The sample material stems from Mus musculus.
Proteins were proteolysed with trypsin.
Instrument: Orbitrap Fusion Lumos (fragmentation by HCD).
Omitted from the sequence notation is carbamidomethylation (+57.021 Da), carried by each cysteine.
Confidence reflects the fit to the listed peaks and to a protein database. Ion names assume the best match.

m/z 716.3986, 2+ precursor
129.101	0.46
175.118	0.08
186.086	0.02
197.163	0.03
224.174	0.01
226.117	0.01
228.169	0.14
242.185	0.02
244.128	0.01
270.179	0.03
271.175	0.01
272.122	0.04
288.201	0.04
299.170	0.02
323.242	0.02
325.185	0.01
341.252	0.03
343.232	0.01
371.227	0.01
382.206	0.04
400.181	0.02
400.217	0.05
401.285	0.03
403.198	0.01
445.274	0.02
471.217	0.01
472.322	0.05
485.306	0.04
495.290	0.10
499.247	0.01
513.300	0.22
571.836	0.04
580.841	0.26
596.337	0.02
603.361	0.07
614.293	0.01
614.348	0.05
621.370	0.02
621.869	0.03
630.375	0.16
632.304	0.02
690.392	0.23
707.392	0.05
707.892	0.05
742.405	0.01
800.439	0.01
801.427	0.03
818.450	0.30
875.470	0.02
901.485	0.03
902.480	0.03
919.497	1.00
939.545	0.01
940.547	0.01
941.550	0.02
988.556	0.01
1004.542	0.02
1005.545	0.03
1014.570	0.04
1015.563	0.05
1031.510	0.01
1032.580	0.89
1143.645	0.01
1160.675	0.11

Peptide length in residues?
Residue count: 13.

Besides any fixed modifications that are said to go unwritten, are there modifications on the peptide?
No, none.

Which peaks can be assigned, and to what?
y1 175.118, y2 288.201, y3 401.285, y4 472.322, y5 603.361, y6 690.392, y7 818.450, y8 919.497, y9 1032.580, y10 1160.675, y10^2 580.841, y11^2 630.375, b3 272.122, b4 400.217, b5 513.300, b6 614.348, b7 742.405, b10 1031.510, y2-17 271.175, y7-18 800.439, y7-17 801.427, y8-18 901.485, y9-18 1014.570, y9-17 1015.563, y10-17 1143.645, y10-18^2 571.836, y11-18^2 621.370, b4-18 382.206, b5-18 495.290, b6-18 596.337, a3 244.128, a5 485.306, precursor-18^2 707.392, precursor-17^2 707.892, internal VK 228.169, internal KL 242.185, internal VKL 341.252, internal KLT 343.232, internal SMAI 403.198, y11-18^2 isotope 621.869

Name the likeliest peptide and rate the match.
GDVKLTQSMAIIR 99%

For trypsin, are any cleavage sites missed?
missed=1; after K4.